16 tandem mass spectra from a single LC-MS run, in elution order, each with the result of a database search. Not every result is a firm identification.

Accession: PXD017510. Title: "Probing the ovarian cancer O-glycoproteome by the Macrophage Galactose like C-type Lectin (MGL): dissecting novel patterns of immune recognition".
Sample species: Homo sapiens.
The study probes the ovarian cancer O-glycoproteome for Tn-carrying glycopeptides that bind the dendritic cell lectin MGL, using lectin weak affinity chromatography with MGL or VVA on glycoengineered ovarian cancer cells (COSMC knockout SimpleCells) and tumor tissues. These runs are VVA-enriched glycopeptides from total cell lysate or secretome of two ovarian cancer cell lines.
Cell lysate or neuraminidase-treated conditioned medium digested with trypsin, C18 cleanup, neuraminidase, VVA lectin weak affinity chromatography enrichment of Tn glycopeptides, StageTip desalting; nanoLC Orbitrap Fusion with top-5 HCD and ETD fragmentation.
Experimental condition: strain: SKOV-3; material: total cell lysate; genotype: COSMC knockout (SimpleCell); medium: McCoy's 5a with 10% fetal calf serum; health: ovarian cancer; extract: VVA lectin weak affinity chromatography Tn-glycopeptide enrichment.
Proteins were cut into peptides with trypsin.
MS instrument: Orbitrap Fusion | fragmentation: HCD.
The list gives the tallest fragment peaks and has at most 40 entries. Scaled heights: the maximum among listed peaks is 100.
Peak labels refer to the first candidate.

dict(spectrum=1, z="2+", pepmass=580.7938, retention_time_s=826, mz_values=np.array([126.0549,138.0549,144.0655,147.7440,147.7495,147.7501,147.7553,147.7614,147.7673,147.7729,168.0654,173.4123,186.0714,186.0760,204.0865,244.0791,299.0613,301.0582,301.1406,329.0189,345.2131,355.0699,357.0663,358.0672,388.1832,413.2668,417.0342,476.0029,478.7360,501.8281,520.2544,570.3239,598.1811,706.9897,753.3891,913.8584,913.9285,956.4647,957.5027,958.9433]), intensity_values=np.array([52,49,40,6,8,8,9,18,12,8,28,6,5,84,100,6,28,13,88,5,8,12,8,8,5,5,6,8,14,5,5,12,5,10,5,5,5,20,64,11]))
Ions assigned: nothing assigned
Best hit: unassigned

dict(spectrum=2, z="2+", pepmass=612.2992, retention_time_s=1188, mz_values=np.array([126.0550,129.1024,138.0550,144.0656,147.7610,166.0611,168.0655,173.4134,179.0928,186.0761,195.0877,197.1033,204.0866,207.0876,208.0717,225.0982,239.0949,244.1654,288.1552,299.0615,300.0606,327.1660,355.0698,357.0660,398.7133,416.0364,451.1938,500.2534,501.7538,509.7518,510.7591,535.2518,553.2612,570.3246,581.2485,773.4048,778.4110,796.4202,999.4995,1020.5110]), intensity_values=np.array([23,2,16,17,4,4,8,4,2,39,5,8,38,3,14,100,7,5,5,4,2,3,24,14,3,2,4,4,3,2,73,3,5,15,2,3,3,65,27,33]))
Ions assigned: nothing assigned
Best hit: no peptide assigned

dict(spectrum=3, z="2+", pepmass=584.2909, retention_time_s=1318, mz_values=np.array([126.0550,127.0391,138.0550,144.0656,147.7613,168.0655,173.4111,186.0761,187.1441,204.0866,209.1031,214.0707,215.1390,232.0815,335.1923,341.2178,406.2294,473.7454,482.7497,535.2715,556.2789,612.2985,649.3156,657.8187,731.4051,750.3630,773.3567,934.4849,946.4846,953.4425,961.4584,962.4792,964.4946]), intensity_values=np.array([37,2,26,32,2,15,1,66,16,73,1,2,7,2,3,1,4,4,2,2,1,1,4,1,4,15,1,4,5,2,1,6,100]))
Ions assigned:
335.1923 y(3) +STK
406.2294 y(4) +A
535.2715 y(5) +E
649.3156 y(6) +N
750.3630 y(7) +T
215.1390 b(2) +TL
612.2985 b(6)-18
187.1441 a(2)
138.0550 HexNAc fragment oxonium
144.0656 HexNAc fragment oxonium
168.0655 HexNAc-2H2O oxonium
186.0761 HexNAc-H2O oxonium
204.0866 HexNAc oxonium
482.7497 Y0^2
964.4946 Y0
Best hit: TLTNEASTK plus O-linked sugar of composition HexNAc1 (+203.079 Da), site not determined
Posterior probability: 0.90

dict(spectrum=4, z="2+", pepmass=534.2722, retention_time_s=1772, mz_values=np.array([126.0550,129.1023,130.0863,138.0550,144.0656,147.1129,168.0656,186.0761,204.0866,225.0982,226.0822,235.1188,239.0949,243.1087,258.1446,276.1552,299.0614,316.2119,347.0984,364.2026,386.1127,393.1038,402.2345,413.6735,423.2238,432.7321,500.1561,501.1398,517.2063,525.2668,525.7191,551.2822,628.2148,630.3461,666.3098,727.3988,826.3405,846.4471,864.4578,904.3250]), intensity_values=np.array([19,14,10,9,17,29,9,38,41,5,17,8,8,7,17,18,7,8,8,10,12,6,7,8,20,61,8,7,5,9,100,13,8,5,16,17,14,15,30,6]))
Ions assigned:
147.1129 y(1) +K
402.2345 y(4) +PSA
630.3461 y(6) +EV
727.3988 y(7) +P
364.2026 y(7)^2
235.1188 b(2) +HP
129.1023 y(1)-18
130.0863 y(1)-17
138.0550 HexNAc fragment oxonium
144.0656 HexNAc fragment oxonium
168.0656 HexNAc-2H2O oxonium
186.0761 HexNAc-H2O oxonium
204.0866 HexNAc oxonium
432.7321 Y0^2
864.4578 Y0
423.2238 internal PEVP
Best hit: HPEVPS(O-HexNAc1)AK
Posterior probability: 0.90
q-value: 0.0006; From protein: Versican core protein (VCAN, P13611); Protein positions: 2468-2475

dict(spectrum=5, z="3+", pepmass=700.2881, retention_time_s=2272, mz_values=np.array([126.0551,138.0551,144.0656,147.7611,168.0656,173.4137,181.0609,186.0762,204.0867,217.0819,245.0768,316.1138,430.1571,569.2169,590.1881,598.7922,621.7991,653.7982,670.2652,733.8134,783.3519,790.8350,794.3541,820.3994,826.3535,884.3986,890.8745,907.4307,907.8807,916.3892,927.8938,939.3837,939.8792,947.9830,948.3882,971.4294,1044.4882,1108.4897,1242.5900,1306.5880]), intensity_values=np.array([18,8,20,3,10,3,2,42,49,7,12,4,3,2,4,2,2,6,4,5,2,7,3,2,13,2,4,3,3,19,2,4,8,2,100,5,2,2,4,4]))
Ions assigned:
569.2169 y(4)
670.2652 y(5) +T
783.3519 y(6) +L
884.3986 y(7) +T
971.4294 y(8) +S
1108.4897 y(9) +H
1306.5880 y(11) +PT
653.7982 y(11)^2
733.8134 y(12)^2 +C(cam)
790.8350 y(13)^2 +N
826.3535 y(14)^2 +A
890.8745 y(15)^2 +E
245.0768 b(2) +DE
316.1138 b(3) +A
430.1571 b(4) +N
590.1881 b(5) +C(cam)
820.3994 y(7)-64
907.4307 y(8)-64
1044.4882 y(9)-64
1242.5900 y(11)-64
621.7991 y(11)-64^2
794.3541 y(14)-64^2
217.0819 a(2)
138.0551 HexNAc fragment oxonium
144.0656 HexNAc fragment oxonium
168.0656 HexNAc-2H2O oxonium
186.0762 HexNAc-H2O oxonium
204.0867 HexNAc oxonium
948.3882 Y0^2
Best hit: DEANC(cam)PTHSTLTC(cam)M(ox)SR with O-linked sugar of composition HexNAc1 (+203.079 Da) (unlocalised)
Posterior probability: 0.90

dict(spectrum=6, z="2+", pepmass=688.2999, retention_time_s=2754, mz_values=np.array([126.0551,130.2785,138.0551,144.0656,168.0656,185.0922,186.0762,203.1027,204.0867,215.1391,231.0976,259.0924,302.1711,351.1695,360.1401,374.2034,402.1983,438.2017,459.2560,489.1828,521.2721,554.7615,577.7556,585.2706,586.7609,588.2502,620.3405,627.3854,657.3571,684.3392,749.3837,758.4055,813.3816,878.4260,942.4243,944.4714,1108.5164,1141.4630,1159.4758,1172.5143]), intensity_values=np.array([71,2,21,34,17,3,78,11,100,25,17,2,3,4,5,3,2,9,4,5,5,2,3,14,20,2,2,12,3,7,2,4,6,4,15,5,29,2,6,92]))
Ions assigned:
351.1695 y(3) +GM(ox)K
438.2017 y(4) +S
585.2706 y(5) +F
684.3392 y(6) +V
813.3816 y(7) +E
942.4243 y(8) +E
231.0976 b(2) +TE
360.1401 b(3) +E
489.1828 b(4) +E
588.2502 b(5) +V
374.2034 y(4)-64
521.2721 y(5)-64
620.3405 y(6)-64
749.3837 y(7)-64
878.4260 y(8)-64
203.1027 a(2)
138.0551 HexNAc fragment oxonium
144.0656 HexNAc fragment oxonium
168.0656 HexNAc-2H2O oxonium
186.0762 HexNAc-H2O oxonium
204.0867 HexNAc oxonium
586.7609 Y0^2
1172.5143 Y0
259.0924 internal EE
Best hit: TEEEVFSGM(ox)K plus O-linked sugar of composition HexNAc1 (+203.079 Da), site not determined
Posterior probability: 0.90

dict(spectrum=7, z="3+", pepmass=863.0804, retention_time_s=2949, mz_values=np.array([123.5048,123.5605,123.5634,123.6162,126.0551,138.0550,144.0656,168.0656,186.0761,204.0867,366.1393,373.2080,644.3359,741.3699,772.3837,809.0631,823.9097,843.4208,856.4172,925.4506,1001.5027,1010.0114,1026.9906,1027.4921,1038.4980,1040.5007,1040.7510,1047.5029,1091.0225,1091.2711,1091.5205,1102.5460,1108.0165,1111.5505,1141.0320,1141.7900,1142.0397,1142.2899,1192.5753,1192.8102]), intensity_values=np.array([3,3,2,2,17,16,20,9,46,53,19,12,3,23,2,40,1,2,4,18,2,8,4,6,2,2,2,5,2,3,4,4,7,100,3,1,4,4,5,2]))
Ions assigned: nothing assigned
Best hit: unassigned

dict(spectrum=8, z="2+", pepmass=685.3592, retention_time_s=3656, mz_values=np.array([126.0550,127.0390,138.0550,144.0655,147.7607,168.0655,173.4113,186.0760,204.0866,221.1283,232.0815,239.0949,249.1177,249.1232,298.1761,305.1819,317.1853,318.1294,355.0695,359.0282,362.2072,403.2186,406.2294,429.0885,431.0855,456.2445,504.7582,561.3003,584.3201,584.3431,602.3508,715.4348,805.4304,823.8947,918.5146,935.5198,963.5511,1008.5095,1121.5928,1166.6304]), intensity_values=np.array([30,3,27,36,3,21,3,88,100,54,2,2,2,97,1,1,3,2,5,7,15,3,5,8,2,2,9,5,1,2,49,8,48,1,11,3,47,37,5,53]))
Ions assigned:
305.1819 y(3) +SAK
406.2294 y(4) +T
602.3508 y(6) +PV
715.4348 y(7) +I
249.1232 b(2) +TF
362.2072 b(3) +I
584.3431 y(6)-18
221.1283 a(2)
138.0550 HexNAc fragment oxonium
144.0655 HexNAc fragment oxonium
168.0655 HexNAc-2H2O oxonium
186.0760 HexNAc-H2O oxonium
204.0866 HexNAc oxonium
963.5511 Y0
1166.6304 Y1
298.1761 internal PVT
456.2445 internal PVTSA
Best hit: TFIPVTSAK plus O-linked sugar of composition HexNAc2 (+406.159 Da), site not determined
Posterior probability: 0.90

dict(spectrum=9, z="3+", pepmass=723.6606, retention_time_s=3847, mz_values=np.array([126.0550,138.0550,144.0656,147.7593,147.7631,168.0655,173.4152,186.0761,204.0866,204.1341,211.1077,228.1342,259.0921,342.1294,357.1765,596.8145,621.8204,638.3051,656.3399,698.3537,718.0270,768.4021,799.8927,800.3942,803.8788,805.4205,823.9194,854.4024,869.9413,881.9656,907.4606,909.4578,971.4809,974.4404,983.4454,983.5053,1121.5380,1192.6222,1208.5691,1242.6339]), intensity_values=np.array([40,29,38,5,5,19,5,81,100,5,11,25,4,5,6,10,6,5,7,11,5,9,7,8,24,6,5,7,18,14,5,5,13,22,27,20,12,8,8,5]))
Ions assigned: nothing assigned
Best hit: no confident match

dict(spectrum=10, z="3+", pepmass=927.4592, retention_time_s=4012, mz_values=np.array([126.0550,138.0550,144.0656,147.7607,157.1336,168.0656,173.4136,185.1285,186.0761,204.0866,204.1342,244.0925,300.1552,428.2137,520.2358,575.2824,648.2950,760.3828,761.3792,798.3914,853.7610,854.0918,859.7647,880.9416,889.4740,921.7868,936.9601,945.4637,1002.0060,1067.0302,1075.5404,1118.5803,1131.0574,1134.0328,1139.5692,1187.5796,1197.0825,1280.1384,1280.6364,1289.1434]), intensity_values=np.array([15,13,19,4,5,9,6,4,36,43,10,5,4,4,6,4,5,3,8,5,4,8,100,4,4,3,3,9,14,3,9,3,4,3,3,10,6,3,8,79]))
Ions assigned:
204.1342 y(2) +GK
520.2358 y(5) +SND
648.2950 y(6) +Q
761.3792 y(7) +I
889.4740 y(8) +K
1118.5803 y(10) +TQ
880.9416 y(15)^2
945.4637 y(16)^2 +E
1002.0060 y(17)^2 +L
1075.5404 y(18)^2 +F
1139.5692 y(19)^2 +Q
1197.0825 y(20)^2 +D
798.3914 y(20)^3
185.1285 b(2) +LA
300.1552 b(3) +D
428.2137 b(4) +Q
575.2824 b(5) +F
1187.5796 b(20)^2
1067.0302 y(18)-17^2
1131.0574 y(19)-17^2
157.1336 a(2)
138.0550 HexNAc fragment oxonium
144.0656 HexNAc fragment oxonium
168.0656 HexNAc-2H2O oxonium
186.0761 HexNAc-H2O oxonium
204.0866 HexNAc oxonium
859.7647 Y0^3
1289.1434 Y0^2
244.0925 internal DQ
Best hit: LADQFLEEQKQETQKIQSNDGK and O-linked sugar of composition HexNAc1 (+203.079 Da), position not fixed by the fragments
Posterior probability: 0.90

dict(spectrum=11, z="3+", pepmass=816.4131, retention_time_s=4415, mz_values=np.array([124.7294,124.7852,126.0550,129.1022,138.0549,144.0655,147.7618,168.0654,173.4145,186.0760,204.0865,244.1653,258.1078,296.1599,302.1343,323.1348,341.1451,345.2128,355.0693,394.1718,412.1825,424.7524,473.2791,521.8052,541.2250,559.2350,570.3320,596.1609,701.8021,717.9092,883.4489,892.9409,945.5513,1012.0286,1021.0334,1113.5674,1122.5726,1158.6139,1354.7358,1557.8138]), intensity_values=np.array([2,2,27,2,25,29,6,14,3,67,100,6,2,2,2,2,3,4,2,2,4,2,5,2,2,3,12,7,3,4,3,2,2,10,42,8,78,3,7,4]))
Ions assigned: nothing assigned
Best hit: unidentified

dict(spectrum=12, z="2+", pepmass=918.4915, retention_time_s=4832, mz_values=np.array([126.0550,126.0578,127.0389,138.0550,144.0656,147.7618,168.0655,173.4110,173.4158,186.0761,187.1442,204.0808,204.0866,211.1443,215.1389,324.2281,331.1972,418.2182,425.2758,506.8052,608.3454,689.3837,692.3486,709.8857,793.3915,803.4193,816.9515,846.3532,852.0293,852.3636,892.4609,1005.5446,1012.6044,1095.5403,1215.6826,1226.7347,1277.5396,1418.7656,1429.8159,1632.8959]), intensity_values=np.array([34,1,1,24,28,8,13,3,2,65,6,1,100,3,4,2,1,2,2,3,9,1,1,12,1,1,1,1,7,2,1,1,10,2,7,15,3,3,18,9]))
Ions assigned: nothing assigned
Best hit: none found

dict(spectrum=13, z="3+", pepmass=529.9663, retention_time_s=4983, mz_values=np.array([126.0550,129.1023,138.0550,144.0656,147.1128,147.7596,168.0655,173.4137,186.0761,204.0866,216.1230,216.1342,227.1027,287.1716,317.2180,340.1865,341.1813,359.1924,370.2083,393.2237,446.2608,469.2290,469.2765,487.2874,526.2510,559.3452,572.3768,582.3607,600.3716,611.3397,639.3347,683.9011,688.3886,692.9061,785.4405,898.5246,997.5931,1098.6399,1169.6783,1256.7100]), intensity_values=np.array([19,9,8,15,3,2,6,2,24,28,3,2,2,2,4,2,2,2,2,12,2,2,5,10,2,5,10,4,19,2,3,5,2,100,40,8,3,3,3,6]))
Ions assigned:
147.1128 y(1) +K
317.2180 y(3) +GI
446.2608 y(4) +E
559.3452 y(5) +I
688.3886 y(6) +E
785.4405 y(7) +P
393.2237 y(7)^2
898.5246 y(8) +I
997.5931 y(9) +V
1098.6399 y(10) +T
1169.6783 y(11) +A
1256.7100 y(12) +S
216.1342 b(2) +KS
287.1716 b(3) +A
487.2874 b(5) +TV
600.3716 b(6) +I
129.1023 y(1)-18
370.2083 b(4)-18
469.2765 b(5)-18
582.3607 b(6)-18
611.3397 b(12)-17^2
572.3768 a(6)
138.0550 HexNAc fragment oxonium
144.0656 HexNAc fragment oxonium
168.0655 HexNAc-2H2O oxonium
186.0761 HexNAc-H2O oxonium
204.0866 HexNAc oxonium
692.9061 Y0^2
227.1027 internal PE
340.1865 internal IPE
359.1924 internal SATV
469.2290 internal PEIE
526.2510 internal PEIEG
639.3347 internal PEIEGI
Best hit: KSATVIPEIEGIK plus O-linked sugar of composition HexNAc1 (+203.079 Da), site not determined
Posterior probability: 0.90

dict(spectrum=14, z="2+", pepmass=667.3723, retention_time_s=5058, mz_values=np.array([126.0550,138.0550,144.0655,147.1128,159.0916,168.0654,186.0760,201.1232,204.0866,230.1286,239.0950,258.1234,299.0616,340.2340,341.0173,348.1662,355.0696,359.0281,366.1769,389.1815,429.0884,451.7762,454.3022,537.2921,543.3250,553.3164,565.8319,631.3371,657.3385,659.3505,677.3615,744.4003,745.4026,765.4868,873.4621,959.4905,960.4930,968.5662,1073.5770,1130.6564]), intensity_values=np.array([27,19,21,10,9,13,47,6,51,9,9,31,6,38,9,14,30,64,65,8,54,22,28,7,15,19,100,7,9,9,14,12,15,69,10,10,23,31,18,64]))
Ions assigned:
147.1128 y(1) +K
454.3022 y(4) +PPL
765.4868 y(7) +PTL
451.7762 y(8)^2 +H
366.1769 b(3) +DLH
677.3615 b(6) +PTL
348.1662 b(3)-18
659.3505 b(6)-18
201.1232 a(2)
138.0550 HexNAc fragment oxonium
144.0655 HexNAc fragment oxonium
168.0654 HexNAc-2H2O oxonium
186.0760 HexNAc-H2O oxonium
204.0866 HexNAc oxonium
565.8319 Y0^2
1130.6564 Y0
Best hit: DLHPT(O-HexNAc1)LPPLK
Posterior probability: 0.90
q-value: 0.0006; From protein: Bone morphogenetic protein receptor type-1B (BMPR1B, O00238); Protein positions: 105-114

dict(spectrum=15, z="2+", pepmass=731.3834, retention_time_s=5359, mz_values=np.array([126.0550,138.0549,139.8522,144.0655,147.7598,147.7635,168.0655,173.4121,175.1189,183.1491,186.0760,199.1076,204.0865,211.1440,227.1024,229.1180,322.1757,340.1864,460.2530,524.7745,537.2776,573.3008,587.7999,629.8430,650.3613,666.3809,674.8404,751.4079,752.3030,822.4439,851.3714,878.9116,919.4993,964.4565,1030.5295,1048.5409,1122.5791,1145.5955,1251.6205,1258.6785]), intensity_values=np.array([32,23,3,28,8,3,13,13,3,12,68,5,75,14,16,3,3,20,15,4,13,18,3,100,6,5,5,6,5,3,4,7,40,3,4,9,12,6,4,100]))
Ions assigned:
175.1189 y(1) +R
537.2776 y(5)
650.3613 y(6) +L
751.4079 y(7) +T
822.4439 y(8) +A
919.4993 y(9) +P
460.2530 y(9)^2
1048.5409 y(10) +E
524.7745 y(10)^2
1145.5955 y(11) +P
573.3008 y(11)^2
211.1440 b(2) +LP
340.1864 b(3) +E
1030.5295 y(10)-18
322.1757 b(3)-18
183.1491 a(2)
138.0549 HexNAc fragment oxonium
144.0655 HexNAc fragment oxonium
168.0655 HexNAc-2H2O oxonium
186.0760 HexNAc-H2O oxonium
204.0865 HexNAc oxonium
629.8430 Y0^2
1258.6785 Y0
199.1076 internal PE-28
227.1024 internal PE
Best hit: LPEPATLGFSAR + O-linked sugar of composition HexNAc1 (+203.079 Da) (site open)
Posterior probability: 0.90

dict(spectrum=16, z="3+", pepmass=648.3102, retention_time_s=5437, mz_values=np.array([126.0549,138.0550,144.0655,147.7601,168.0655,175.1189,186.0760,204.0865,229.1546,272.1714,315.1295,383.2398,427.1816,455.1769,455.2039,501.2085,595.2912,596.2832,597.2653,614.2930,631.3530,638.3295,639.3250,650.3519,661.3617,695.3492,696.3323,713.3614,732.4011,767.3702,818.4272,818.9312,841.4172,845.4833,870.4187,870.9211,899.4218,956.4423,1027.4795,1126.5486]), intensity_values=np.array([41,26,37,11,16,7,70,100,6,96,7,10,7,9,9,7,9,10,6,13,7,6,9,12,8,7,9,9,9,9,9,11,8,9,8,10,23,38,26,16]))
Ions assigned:
175.1189 y(1) +R
272.1714 y(2) +P
899.4218 y(9)
956.4423 y(10) +G
1027.4795 y(11) +A
1126.5486 y(12) +V
315.1295 b(3) +EAN
501.2085 b(4) +W
614.2930 b(5) +L
713.3614 b(6) +V
841.4172 b(8) +AG
596.2832 b(5)-18
597.2653 b(5)-17
695.3492 b(6)-18
696.3323 b(6)-17
767.3702 b(7)-17
138.0550 HexNAc fragment oxonium
144.0655 HexNAc fragment oxonium
168.0655 HexNAc-2H2O oxonium
186.0760 HexNAc-H2O oxonium
204.0865 HexNAc oxonium
870.4187 Y0^2
870.9211 Y0^2+i
Best hit: EANWLVAGPGAET(O-HexNAc1)GDPR
Posterior probability: 0.90
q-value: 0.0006; From protein: Solute carrier family 38 member 10 (SLC38A10, Q9HBR0); Protein positions: 909-925